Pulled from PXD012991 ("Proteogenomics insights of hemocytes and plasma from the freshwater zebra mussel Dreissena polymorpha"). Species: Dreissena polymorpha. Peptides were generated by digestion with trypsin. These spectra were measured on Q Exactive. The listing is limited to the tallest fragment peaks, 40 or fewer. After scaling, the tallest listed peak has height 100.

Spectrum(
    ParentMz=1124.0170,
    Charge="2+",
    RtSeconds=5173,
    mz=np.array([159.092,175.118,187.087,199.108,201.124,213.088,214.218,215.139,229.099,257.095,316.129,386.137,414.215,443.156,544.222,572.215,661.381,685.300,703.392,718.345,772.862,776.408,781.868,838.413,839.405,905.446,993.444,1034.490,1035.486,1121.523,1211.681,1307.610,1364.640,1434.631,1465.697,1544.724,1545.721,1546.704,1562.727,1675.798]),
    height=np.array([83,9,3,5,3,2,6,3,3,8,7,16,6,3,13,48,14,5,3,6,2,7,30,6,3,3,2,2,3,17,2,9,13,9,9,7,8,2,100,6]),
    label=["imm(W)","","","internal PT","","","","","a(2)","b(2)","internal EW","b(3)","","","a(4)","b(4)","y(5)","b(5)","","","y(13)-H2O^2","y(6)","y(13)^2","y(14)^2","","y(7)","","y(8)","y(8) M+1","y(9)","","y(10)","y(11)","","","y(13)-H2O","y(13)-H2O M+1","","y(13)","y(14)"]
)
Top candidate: C[+39.9949]LEWLPTGWSEEDC[+57.0215]VVRK, likely, 75%